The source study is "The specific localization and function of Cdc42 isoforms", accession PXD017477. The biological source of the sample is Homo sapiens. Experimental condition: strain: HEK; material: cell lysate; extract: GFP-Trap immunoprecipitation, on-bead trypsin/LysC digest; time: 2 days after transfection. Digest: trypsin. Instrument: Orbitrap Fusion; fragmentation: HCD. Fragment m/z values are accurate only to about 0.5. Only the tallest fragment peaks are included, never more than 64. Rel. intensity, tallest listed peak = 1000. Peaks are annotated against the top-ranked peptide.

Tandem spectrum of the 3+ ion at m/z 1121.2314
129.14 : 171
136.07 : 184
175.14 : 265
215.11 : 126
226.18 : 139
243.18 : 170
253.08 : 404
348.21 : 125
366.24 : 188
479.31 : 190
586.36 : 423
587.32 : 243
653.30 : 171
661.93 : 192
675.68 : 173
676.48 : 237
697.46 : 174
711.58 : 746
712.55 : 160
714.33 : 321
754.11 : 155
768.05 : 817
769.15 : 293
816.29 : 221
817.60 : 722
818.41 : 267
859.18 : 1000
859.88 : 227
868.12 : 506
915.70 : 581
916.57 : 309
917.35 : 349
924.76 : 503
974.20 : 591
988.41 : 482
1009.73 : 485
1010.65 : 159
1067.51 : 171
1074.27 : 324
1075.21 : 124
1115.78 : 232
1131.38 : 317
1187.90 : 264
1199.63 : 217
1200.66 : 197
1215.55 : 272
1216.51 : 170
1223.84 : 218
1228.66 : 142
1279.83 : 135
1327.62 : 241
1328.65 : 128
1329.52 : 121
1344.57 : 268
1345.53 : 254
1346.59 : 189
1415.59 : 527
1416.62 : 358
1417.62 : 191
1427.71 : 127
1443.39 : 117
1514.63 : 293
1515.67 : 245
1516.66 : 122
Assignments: 175.14 is y1 | 653.30 is y5 | 816.29 is y6 | 917.35 is y7 | 988.41 is y8 | 1215.55 is y10 | 1344.57 is y11 | 1415.59 is y12 | 1514.63 is y13 | 253.08 is b2 | 366.24 is b3 | 479.31 is b4 | 711.58 is b12++ | 768.05 is b13++ | 817.60 is b14++ | 868.12 is b15++ | 924.76 is b16++ | 974.20 is b17++ | 1009.73 is b18++ | 1074.27 is b19++ | 1131.38 is b20++ | 1187.90 is b21++ | 1327.62 is y11-NH3 | 348.21 is b3-H2O | 859.18 is b15-H2O++ | 915.70 is b16-H2O++ | 136.07 is Y immonium | 1216.51 is y10 iso1 | 1328.65 is y11-NH3 iso1 | 1345.53 is y11 iso1 | 1416.62 is y12 iso1 | 1515.67 is y13 iso1
Peptide call: HDLINQLQHNHALVTLVAENLATYMESMR, confident
Theoretical neutral mass: 3360.6707 Da | Explained intensity: 66% | Backbone bonds with an ion: 17 of 28 | Taxon: Homo sapiens | Observed mass: 3360.672 Da | Order not shown by the fragments: H1-D2, N5-A12, M25-M28